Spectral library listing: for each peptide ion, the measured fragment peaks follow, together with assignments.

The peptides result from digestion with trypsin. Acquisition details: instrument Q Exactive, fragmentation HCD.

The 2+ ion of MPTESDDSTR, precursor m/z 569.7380
101.035; 746
104.053; 5107 <immonium M>
143.118; 1246
171.113; 1489 <int PT-CO>
175.121; 880 <y1+>
178.053; 1072
181.097; 1368 <int PT-H2O>
199.108; 1605 <int PT>
201.106; 1532 <a2+>
201.890; 1075
210.023; 1187
236.217; 995
283.606; 886
292.820; 799
304.248; 948
363.199; 2646 <y3+>
417.761; 811
478.224; 2151 <y4+>
504.220; 5898 <y9++>
533.813; 1050
593.256; 1383 <y5+>
680.287; 5820 <y6+>
809.327; 6025 <y7+>
817.950; 963
910.377; 10000 <y8+>
920.348; 1247
1007.425; 6753 <y9+>
Assignment confidence: 99%

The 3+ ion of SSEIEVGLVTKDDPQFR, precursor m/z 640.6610
102.055; 3665 <immonium E>
106.225; 1110
119.801; 1032
120.081; 2512 <immonium F>
129.102; 1345
147.076; 2808 <a2+>
148.117; 1047
157.062; 1917 <b2-H2O+>
160.042; 2834
175.072; 1849 <b2+>
177.973; 1091
178.053; 6431
210.026; 5312
215.138; 1281
237.898; 1208
241.997; 1443
264.653; 1340
286.104; 2859 <b3-H2O+>
304.113; 1809 <b3+>
547.298; 10000 <y4+>
593.311; 1375
638.342; 2568 <y11++>
752.390; 1964 <y13++>
777.352; 2266 <y6+>
809.436; 1589
905.437; 2021 <y7+>
957.476; 1814
994.609; 1550
1006.490; 4336 <y8+>
1007.507; 1880
1182.090; 1503
1909.963; 1326
Assignment confidence: 99%

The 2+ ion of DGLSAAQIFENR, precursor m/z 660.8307
105.486; 1266
120.081; 1693 <immonium F>
124.181; 1235
136.059; 1427
159.092; 5444
160.043; 1578
163.111; 2324
175.143; 1260
178.053; 8291
182.130; 2230
200.139; 3494
210.025; 6938
210.124; 2761
212.021; 3660
228.135; 5737
258.147; 2288 <a3+>
286.140; 2151 <b3+>
289.162; 2629 <y2+>
300.171; 4099
303.099; 2240
313.113; 1592
314.056; 1444
315.517; 1494
320.125; 1921
323.208; 2925
341.219; 4768
355.160; 1401 <b4-H2O+>
373.177; 1670 <b4+>
418.203; 1598 <y3+>
497.240; 1775 <b6-H2O+>
565.272; 5210 <y4+>
614.748; 1429
678.356; 3672 <y5+>
806.411; 4683 <y6+>
877.446; 9844 <y7+>
948.483; 5342 <y8+>
1035.517; 10000 <y9+>
1250.435; 1591
1298.079; 1687
Assignment confidence: 99%

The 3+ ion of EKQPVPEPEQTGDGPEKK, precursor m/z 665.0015
114.811; 996
115.264; 999
129.102; 7197 <y1-H2O+>
134.204; 996
147.113; 1183 <y1+>
169.133; 2732
199.107; 3586 <int PE-CO>
210.025; 1736
222.123; 2479
227.103; 7129 <int PE>
240.134; 4856 <b2-H2O+>
258.145; 1812 <b2+>
275.207; 2048 <y2+>
350.182; 1431
368.192; 2222 <b3-H2O+>
386.204; 5508 <b3+>
395.293; 996
423.226; 1054
436.261; 945
558.323; 4592 <y5+>
564.313; 2019 <b5-H2O+>
593.291; 10000 <y11++>
600.370; 3157
646.114; 1089
688.834; 1447
697.817; 1111 <y13-NH3++>
706.335; 9600 <y13++>
730.369; 2373 <y7+>
804.393; 2249 <y15++>
808.413; 1145 <b7+>
831.415; 2734 <y8+>
942.443; 1426 <y9-NH3+>
959.483; 1709 <y9+>
1167.564; 1298 <y11-H2O+>
1185.573; 6880 <y11+>
1411.655; 2869 <y13+>
Assignment confidence: 99%